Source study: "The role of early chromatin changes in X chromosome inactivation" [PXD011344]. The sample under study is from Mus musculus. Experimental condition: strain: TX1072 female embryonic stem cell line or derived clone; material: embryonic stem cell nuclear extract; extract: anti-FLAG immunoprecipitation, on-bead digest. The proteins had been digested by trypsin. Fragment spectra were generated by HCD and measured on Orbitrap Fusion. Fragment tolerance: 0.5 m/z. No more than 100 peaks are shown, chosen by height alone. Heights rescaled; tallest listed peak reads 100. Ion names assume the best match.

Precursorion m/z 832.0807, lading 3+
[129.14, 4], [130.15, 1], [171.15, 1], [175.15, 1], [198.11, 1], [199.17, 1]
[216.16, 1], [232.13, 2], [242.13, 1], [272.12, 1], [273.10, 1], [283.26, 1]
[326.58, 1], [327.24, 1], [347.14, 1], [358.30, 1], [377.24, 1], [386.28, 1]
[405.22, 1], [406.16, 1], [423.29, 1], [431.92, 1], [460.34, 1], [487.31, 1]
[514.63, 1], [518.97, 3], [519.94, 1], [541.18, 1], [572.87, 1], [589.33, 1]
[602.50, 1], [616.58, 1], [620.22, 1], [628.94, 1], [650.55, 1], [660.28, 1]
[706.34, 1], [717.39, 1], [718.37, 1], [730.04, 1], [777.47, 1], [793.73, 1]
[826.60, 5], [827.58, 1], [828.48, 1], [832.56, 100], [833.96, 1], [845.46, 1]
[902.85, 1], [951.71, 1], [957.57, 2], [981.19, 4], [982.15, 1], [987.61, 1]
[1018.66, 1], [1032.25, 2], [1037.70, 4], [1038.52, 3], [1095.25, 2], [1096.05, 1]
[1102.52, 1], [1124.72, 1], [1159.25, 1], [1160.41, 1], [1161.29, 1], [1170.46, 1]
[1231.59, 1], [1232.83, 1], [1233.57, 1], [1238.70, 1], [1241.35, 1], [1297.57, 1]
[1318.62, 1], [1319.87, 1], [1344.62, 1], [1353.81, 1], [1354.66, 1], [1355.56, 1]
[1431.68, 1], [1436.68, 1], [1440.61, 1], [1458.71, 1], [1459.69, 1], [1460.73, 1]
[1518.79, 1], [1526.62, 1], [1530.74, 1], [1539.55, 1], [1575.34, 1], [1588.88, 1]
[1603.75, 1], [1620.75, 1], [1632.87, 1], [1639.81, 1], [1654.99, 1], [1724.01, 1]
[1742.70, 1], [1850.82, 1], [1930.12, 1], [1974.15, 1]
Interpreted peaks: 175.15 y1 +R; 283.26 y4²⁺ +PHR; 326.58 y5²⁺ +S; 431.92 y7²⁺ +PL; 518.97 y9²⁺ +AC; 1620.75 y15; 541.18 y15³⁺; 272.12 b2 +RD; 706.34 b6; 777.47 b7 +A; 628.94 b12²⁺; 1458.71 b14 +SD; 730.04 b14²⁺; 1632.87 b16 +AC; 845.46 y7-NH3; 1431.68 y13-NH3; 1440.61 b14-H2O; 129.14 a1; 1459.69 b14+i
Putative peptide: RDFASEAPTAPLSDACPLSPHRR [highly likely]
Modifications: none; Theoretical neutral mass: 2493.2183 Da; Backbone bonds with an ion: 10 of 22; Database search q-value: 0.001; Observed mass: 2493.220 Da